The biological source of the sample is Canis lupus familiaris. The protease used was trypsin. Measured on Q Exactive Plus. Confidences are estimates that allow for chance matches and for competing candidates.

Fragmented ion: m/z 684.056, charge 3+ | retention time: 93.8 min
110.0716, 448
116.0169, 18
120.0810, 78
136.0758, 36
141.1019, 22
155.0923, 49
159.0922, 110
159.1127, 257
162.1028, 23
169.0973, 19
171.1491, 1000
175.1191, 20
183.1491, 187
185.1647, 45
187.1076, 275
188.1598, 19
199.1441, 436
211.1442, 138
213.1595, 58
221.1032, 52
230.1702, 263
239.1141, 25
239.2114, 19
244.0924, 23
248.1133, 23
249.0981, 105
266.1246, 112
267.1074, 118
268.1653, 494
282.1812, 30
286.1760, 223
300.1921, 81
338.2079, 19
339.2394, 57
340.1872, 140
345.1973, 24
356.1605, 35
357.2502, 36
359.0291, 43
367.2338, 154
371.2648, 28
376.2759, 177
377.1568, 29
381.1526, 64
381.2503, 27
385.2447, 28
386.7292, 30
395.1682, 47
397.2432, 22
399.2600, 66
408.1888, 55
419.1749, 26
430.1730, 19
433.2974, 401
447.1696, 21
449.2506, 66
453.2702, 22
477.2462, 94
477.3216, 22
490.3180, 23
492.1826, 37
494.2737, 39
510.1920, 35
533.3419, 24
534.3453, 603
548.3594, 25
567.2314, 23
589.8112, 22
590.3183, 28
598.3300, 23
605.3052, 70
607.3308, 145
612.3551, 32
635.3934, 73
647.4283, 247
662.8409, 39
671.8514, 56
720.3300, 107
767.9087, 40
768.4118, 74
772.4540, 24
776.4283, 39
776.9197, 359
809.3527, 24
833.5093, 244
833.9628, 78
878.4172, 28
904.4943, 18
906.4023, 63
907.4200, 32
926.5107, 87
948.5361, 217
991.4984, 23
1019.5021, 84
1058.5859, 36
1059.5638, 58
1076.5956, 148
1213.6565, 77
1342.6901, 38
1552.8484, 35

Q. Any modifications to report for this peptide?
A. Yes. Modification list: a TMT 6/10/11-plex tag on K16.

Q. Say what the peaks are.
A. 376.2759 y1, 433.2974 y2, 534.3453 y3, 647.4283 y4, 833.5093 y5, 948.5361 y6, 1076.5956 y7, 1213.6565 y8, 607.3308 y8^2, 1342.6901 y9, 671.8514 y9^2, 776.9197 y11^2, 926.5107 y14^2, 199.1441 b2, 286.1760 b3, 385.2447 b4, 1058.5859 y7-18, 1059.5638 y7-17, 598.3300 y8-18^2, 662.8409 y9-18^2, 767.9087 y11-18^2, 768.4118 y11-17^2, 268.1653 b3-18, 367.2338 b4-18, 171.1491 a2, 357.2502 a4, 159.1127 internal-VS-28, 169.0973 internal-VS-18, 183.1491 internal-LP-28, 185.1647 internal-VL-28, 187.1076 internal-VS, 211.1442 internal-LP, 213.1595 internal-VL, 239.1141 internal-EH-28, 244.0924 internal-QD, 249.0981 internal-EH-18, 266.1246 internal-HQ, 267.1074 internal-EH, 282.1812 internal-SVL-18, 300.1921 internal-SVL, 340.1872 internal-PIE, 377.1568 internal-EHQ-18, 381.1526 internal-HQD, 395.1682 internal-EHQ, 397.2432 internal-SVLP, 399.2600 internal-VSVL, 430.1730 internal-QDW, 453.2702 internal-LPIE, 477.2462 internal-PIEH, 510.1920 internal-EHQD, 567.2314 internal-HQDW, 605.3052 internal-PIEHQ, 720.3300 internal-PIEHQD, 110.0716 imm H, 159.0922 imm W, 230.1702 tag ion

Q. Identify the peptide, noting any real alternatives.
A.
1. VVSVLPIEHQDWLTGK(+229.16) - confident, 99%

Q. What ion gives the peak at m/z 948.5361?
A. At m/z 948.5361 the ion is y6, which denotes the last 6 residues (DWLTGK), charge 1+.

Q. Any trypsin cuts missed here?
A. Missed sites: 0.

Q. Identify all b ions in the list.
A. b2, b3 and b4.

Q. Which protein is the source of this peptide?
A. Ig-like domain-containing protein (A0A8I3RZS1), residues 320 to 335; it is shared, with other genes numbering 8.